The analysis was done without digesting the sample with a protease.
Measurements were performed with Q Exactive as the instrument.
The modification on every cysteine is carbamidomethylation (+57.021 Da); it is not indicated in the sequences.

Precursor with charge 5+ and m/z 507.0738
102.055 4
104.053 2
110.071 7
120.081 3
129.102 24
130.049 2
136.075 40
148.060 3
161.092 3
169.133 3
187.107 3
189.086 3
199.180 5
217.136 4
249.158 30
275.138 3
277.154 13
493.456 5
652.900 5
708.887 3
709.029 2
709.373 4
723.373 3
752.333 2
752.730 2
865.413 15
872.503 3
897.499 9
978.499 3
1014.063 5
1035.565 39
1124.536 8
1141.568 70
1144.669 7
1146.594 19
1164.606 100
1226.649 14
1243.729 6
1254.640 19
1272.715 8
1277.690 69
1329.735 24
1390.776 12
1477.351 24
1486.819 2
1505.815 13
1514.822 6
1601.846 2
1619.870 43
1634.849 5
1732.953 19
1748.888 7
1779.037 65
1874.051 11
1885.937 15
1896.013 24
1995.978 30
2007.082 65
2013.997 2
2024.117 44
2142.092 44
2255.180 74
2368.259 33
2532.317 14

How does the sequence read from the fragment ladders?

For precursor m/z 507.0738 and charge 5+: neutral mass 2530.333 Da.

y-ion series, C-terminus onward, starting at 19.018 (water plus a proton):
y1 148.060: +129.042 = E
y? 872.503: +724.443 = a stretch that the mass alone does not identify
y? 1035.565: +163.062 = Y
y? 1164.606: +129.041 = E
y? 1277.690: +113.084 = L/I
y? 1390.776: +113.086 = L/I
y? 1505.815: +115.039 = D
y? 1634.849: +129.034 = E
y? 1748.888: +114.039 = N
y? 1885.937: +137.049 = H
y? 2013.997: +128.060 = Q
y? 2142.092: +128.095 = K
y? 2255.180: +113.088 = L/I
y? 2368.259: +113.079 = L/I
Intact peptide (MH+) less the final y ion: 163.08 = Y

b ions read from the N-terminal end; the starting point is a proton (1.007):
b2 277.154: +276.147 = a gap that may be L/I + Y (this step gives no order)
b? 897.499: +620.345 = a stretch that the mass alone does not identify
b? 1141.568: +244.069 = a gap that may be D + E, or M(+15.99) + P (this step gives no order)
b? 1254.640: +113.072 = L/I

Combined: YLLKQHNEDLLEY[724.443 Da]E. These steps give only the mass of each gap. Read L as L or I.

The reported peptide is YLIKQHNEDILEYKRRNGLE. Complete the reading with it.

The gap of 724.443 is KRRNGL, calculated 724.446.
The peptide's calculated mass is 2530.329 Da.

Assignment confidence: 99%
Matched peaks: 148.060 y1, 872.503 y7, 1035.565 y8, 1164.606 y9, 1277.690 y10, 1390.776 y11, 1505.815 y12, 1634.849 y13, 1748.888 y14, 1885.937 y15, 2013.997 y16, 2142.092 y17, 2255.180 y18, 2368.259 y19, 277.154 b2, 897.499 b7, 1141.568 b9, 1254.640 b10, 130.049 y1-H2O, 1146.594 y9-H2O, 1995.978 y16-H2O, 1124.536 b9-NH3, 249.158 a2, 1226.649 a10, 102.055 immonium E, 110.071 immonium H, 136.075 immonium Y